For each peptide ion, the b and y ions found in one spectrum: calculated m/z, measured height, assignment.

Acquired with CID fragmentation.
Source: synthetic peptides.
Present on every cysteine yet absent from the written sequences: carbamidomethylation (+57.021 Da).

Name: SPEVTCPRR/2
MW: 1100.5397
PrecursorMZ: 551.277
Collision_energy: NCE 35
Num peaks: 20
175.12 220 y(1)
185.09 110 b(2)
294.66 20 y(4)++
314.13 320 b(3)
331.22 20 y(2)
345.18 80 y(5)++
394.71 999 y(6)++
413.20 150 b(4)
428.27 190 y(3)
459.23 490 y(7)++
464.22 50 b(8)++
507.76 330 y(8)++
514.25 210 b(5)
588.30 100 y(4)
674.28 100 b(6)
689.35 200 y(5)
771.33 310 b(7)
788.42 140 y(6)
917.46 20 y(7)
927.44 500 b(8)

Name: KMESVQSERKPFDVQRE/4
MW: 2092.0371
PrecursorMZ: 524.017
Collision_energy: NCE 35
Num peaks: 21
392.22 166 y(9)+++
432.22 250 y(3)
445.72 166 y(7)++
476.22 83 b(4)
483.25 166 b(12)+++
506.93 250 y(12)+++
509.77 83 y(8)++
531.29 583 y(4)
539.95 250 y(13)+++
568.96 749 y(14)+++
575.29 166 b(5)
587.82 250 y(9)++
646.32 333 y(5)
650.84 250 b(11)++
652.34 83 y(10)++
695.86 999 y(11)++
759.89 500 y(12)++
809.42 166 y(13)++
852.94 583 y(14)++
890.44 83 y(7)
917.46 166 y(15)++

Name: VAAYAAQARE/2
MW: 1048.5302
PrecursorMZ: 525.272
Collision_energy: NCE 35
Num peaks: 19
171.11 140 b(2)
242.15 200 b(3)
304.16 150 y(2)
375.20 320 y(3)
404.70 30 y(7)++
405.21 250 b(4)
440.22 290 y(8)++
451.75 999 b(9)++
476.25 380 b(5)
503.26 390 y(4)
547.29 160 b(6)
574.29 779 y(5)
645.33 799 y(6)
675.35 170 b(7)
746.38 100 b(8)
808.39 410 y(7)
879.43 509 y(8)
902.48 220 b(9)
950.47 50 y(9)

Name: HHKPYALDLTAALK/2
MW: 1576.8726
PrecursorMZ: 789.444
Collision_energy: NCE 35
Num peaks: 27
275.13 320 b(2)
331.23 10 y(3)
402.27 10 y(4)
403.22 70 b(3)
503.32 20 y(5)
588.34 20 y(11)++
616.40 100 y(6)
624.33 40 b(11)++
652.38 80 y(12)++
659.85 180 b(12)++
663.34 20 b(5)
716.39 230 b(13)++
720.91 390 y(13)++
731.43 40 y(7)
734.37 30 b(6)
844.51 20 y(8)
847.46 20 b(7)
915.55 20 y(9)
962.48 70 b(8)
1075.57 20 b(9)
1078.61 30 y(10)
1175.67 999 y(11)
1176.62 529 b(10)
1247.65 10 b(11)
1303.76 529 y(12)
1318.69 30 b(12)
1431.77 20 b(13)

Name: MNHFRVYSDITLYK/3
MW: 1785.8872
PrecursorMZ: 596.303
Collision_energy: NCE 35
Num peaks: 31
212.13 10 y(3)++
246.09 51 b(2)
310.18 143 y(2)
343.66 82 b(5)++
383.15 92 b(3)
393.20 61 b(6)++
420.23 10 y(7)++
423.26 71 y(3)
474.73 194 b(7)++
501.76 31 y(8)++
518.25 82 b(8)++
524.31 102 y(4)
530.22 31 b(4)
551.29 31 y(9)++
575.76 245 b(9)++
629.35 133 y(10)++
632.30 71 b(10)++
637.39 122 y(5)
682.82 163 b(11)++
686.32 20 b(5)
702.88 662 y(11)++
739.37 642 b(12)++
752.42 92 y(6)
771.41 999 y(12)++
785.39 51 b(6)
820.90 143 b(13)++
828.43 367 y(13)++
839.45 194 y(7)
948.45 41 b(7)
1002.51 71 y(8)
1101.58 31 y(9)

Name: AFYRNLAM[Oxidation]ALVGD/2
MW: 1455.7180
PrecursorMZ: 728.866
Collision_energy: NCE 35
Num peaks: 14
290.13 40 y(3)
492.24 30 b(8)++
527.76 350 b(9)++
584.30 709 b(10)++
619.81 40 y(11)++
621.29 10 y(6)
633.84 999 b(11)++
662.35 210 b(12)++
692.33 20 y(7)
765.40 10 b(6)
836.44 10 b(7)
983.48 20 b(8)
1054.51 90 b(9)
1167.60 150 b(10)

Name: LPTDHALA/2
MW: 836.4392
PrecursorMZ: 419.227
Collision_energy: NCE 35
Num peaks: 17
203.14 101 y(2)
211.14 72 b(2)
274.18 14 y(3)
282.64 29 b(5)++
312.19 14 b(3)
314.16 43 y(6)++
318.16 203 b(6)++
362.68 709 y(7)++
374.70 999 b(7)++
411.24 608 y(4)
427.22 14 b(4)
526.26 29 y(5)
564.28 58 b(5)
627.31 246 y(6)
635.31 319 b(6)
724.36 232 y(7)
748.40 87 b(7)